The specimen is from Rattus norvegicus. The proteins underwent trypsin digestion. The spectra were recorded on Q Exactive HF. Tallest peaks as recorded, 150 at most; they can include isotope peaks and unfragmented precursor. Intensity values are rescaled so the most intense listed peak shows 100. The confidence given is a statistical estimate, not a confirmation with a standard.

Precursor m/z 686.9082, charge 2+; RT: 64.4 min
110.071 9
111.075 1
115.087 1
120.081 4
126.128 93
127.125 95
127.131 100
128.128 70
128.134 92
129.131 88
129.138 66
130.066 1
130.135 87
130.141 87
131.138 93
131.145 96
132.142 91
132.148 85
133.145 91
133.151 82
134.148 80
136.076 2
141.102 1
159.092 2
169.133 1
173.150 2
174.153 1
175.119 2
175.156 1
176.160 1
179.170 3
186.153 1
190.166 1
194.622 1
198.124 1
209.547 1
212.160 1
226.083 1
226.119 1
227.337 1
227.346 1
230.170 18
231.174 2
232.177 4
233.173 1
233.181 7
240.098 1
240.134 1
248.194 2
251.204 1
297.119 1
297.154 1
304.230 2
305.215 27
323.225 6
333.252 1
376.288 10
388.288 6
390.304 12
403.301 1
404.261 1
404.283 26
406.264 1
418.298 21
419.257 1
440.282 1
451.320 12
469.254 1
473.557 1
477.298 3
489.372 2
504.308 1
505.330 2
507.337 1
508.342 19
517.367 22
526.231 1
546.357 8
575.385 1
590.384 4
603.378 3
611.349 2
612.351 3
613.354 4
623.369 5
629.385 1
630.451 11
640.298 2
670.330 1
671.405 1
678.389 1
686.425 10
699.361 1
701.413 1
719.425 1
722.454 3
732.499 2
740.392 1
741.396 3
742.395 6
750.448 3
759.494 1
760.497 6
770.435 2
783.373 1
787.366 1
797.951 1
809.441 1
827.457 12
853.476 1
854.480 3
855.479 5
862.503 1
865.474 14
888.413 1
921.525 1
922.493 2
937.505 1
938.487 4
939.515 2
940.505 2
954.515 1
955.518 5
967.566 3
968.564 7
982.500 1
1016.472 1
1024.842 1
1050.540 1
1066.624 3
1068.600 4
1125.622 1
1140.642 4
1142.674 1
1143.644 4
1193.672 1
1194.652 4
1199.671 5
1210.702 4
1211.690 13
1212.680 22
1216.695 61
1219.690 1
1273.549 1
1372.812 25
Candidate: (tmtpro)-LQGFDGK(tmtpro) (confidence 0.99)
Modifications: a TMTpro tag on the N-terminus and a TMTpro tag on K7
Formula: C50[13C]14H103N11[15N]4O17
Intensity explained: 81%
Backbone bonds with an ion: 6 of 6
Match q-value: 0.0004
Source protein: Triple functional domain protein (Trio, F1M0Z1)
Location: 2152-2158
Organism: Rattus norvegicus
Precursor neutral mass: 1371.802 Da
Fragment matches: 451.320 y1, 508.342 y2, 623.369 y3, 770.435 y4, 827.457 y5, 955.518 y6, 418.298 b1, 546.357 b2, 603.378 b3, 750.448 b4, 865.474 b5, 922.493 b6, 809.441 y5-H2O, 937.505 y6-H2O, 938.487 y6-NH3, 469.254 y6-H2O²⁺, 390.304 a1, 575.385 a3, 722.454 a4, 678.389 p-NH3²⁺, 1372.812 p, 120.081 F immonium, 305.215 tag ion, 126.128 reporter ion, 127.125 reporter ion, 127.131 reporter ion, 128.128 reporter ion, 128.134 reporter ion, 129.131 reporter ion, 129.138 reporter ion, 130.135 reporter ion, 130.141 reporter ion, 131.138 reporter ion, 131.145 reporter ion, 132.142 reporter ion, 132.148 reporter ion, 133.145 reporter ion, 133.151 reporter ion, 134.148 reporter ion